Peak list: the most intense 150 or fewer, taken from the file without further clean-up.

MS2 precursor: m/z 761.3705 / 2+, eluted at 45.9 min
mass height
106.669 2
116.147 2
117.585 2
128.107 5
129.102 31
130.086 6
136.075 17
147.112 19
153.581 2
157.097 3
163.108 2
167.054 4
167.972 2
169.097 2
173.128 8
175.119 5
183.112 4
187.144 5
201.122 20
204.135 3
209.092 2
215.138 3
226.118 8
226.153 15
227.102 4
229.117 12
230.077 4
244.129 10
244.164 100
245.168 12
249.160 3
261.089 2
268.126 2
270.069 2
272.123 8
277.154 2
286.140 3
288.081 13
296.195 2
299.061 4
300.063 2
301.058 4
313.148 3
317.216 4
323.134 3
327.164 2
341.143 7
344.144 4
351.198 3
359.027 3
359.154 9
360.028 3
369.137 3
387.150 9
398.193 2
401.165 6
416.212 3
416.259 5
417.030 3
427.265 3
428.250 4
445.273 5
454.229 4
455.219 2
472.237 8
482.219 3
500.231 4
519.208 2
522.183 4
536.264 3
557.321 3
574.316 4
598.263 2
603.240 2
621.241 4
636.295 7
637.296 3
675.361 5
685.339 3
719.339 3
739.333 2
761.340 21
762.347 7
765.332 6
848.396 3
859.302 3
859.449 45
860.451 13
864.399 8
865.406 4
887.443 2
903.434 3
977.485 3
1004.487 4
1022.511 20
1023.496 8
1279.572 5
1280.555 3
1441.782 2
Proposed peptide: LDN(+0.98)GVYPSTEQGLK (near certain)
Calculated mass: 1520.7359 Da
Matched intensity: 43%
Backbone bonds with an ion: 10 of 13
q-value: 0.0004
Neutral mass: 1520.726 Da
Residues the ladder does not order: L1-D2, P7-S8, G12-L13
Interpreted peaks: y1-H2O (129.102) | y1-NH3 (130.086) | imm Y (136.075) | y1 (147.112) | a2 (201.122) | b2 (229.117) | int(PST-H2O) (268.126) | int(N(+0.98)GV) (272.123) | int(PST) (286.140) | int(DN(+0.98)G) (288.081) | y3 (317.216) | int(TEQ-H2O) (341.143) | b3 (344.144) | int(TEQ) (359.154) | int(DN(+0.98)GV) (387.150) | b4 (401.165) | y4-H2O (427.265) | y4-NH3 (428.250) | y4 (445.273) | a5 (472.237) | b5-H2O (482.219) | b5 (500.231) | y5 (574.316) | y6 (675.361) | y8 (859.449) | y8+i (860.451) | y9-H2O (1004.487) | y9 (1022.511)

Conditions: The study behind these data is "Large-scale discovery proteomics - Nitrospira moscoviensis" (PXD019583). The sample originates from Nitrospira moscoviensis. Sample conditions: run type: fraction series; strain: M-1; genome: NZ_CP011801.1; material: cells; medium: NOB mineral salts medium with nitrite; setting: membrane bioreactor, steady state; extract: soluble protein fraction, high pH reversed-phase fractionated; fraction: high pH fraction 2. Proteolytic enzyme: trypsin. The spectra were recorded on Q Exactive.